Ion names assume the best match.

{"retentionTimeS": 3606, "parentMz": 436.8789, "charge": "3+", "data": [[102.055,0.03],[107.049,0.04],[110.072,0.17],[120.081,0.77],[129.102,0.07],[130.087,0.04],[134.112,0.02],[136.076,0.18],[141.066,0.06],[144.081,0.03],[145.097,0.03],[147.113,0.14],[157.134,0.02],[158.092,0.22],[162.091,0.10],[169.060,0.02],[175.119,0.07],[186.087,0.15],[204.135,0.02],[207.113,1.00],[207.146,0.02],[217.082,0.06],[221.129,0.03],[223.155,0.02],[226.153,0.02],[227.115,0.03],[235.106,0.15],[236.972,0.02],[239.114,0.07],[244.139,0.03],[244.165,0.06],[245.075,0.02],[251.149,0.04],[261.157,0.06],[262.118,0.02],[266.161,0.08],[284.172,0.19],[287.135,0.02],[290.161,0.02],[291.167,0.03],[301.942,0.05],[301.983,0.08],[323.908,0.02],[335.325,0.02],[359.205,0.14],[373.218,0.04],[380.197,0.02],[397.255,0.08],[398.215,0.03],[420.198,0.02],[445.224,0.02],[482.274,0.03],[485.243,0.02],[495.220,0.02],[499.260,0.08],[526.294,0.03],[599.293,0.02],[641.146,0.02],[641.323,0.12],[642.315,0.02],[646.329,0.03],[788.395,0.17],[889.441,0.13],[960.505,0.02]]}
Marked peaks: a2 207.113 | F immonium 120.081 | internal-NA-CO 158.092 | y2 284.172 | y6 788.395 | H immonium 110.072 | b2 235.106 | internal-NA 186.087 | y1 147.113 | y7 889.441 | y5 641.323 | y2-H2O 266.161 | y3 397.255 | y1-H2O 129.102 | internal-DE-CO 217.082 | y1-NH3 130.087 | internal-IH 251.149 | E immonium 102.055 | y4 526.294 | y7++ 445.224 | internal-DE 245.075 | internal-FN 262.118 | internal-NAT 287.135 | internal-IH-CO 223.155 | internal-DEIH 495.220
Suggested sequence: SFNATFDEIHK
How sure: 99%
Error: +0.2 ppm; Explained intensity: 70%; Backbone bonds with an ion: 8 of 10; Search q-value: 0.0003; Observed mass: 1307.615 Da

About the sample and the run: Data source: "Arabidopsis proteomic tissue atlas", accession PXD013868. Sample source (organism): Arabidopsis thaliana. Experimental condition: strain: Columbia-0; genotype: wild type. Enzyme: trypsin. Fragmentation: HCD; instrument: Q Exactive HF.